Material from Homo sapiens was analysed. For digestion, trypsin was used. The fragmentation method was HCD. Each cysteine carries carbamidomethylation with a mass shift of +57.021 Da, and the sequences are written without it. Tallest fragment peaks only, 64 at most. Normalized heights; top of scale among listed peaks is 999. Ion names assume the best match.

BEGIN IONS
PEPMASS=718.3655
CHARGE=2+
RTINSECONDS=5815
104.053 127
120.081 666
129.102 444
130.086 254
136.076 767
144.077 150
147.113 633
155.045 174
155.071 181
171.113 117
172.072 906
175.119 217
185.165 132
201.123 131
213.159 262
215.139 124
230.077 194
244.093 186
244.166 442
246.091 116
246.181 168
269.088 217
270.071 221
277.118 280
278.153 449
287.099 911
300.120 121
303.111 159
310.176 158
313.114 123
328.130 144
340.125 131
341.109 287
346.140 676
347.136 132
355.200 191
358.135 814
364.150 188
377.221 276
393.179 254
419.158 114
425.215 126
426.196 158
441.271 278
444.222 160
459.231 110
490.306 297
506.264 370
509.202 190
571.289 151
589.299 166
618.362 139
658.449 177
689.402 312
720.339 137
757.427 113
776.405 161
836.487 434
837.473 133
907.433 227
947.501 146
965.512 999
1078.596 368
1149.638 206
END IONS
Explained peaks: 147.113 is y(1) | 246.181 is y(2) | 377.221 is y(3) | 490.306 is y(4) | 618.362 is y(5) | 689.402 is y(6) | 965.512 is y(8) | 1078.596 is y(9) | 1149.638 is y(10) | 172.072 is b(2) | 287.099 is b(3) | 358.135 is b(4) | 129.102 is y(1)-H2O | 130.086 is y(1)-NH3 | 947.501 is y(8)-H2O | 155.045 is b(2)-NH3 | 269.088 is b(3)-H2O | 270.071 is b(3)-NH3 | 340.125 is b(4)-H2O | 341.109 is b(4)-NH3 | 144.077 is a(2) | 244.093 is GDA internal | 277.118 is EF internal | 104.053 is imm. M | 120.081 is imm. F
Candidates, best first:
  NGDAIEFAQLMVK (near certain, 99%)
Mods: none
Monoisotopic mass: 1434.7177 Da
Intensity explained: 52%
Backbone bonds with an ion: 10 of 12
Residues the ladder does not order: N1-G2, E6-F7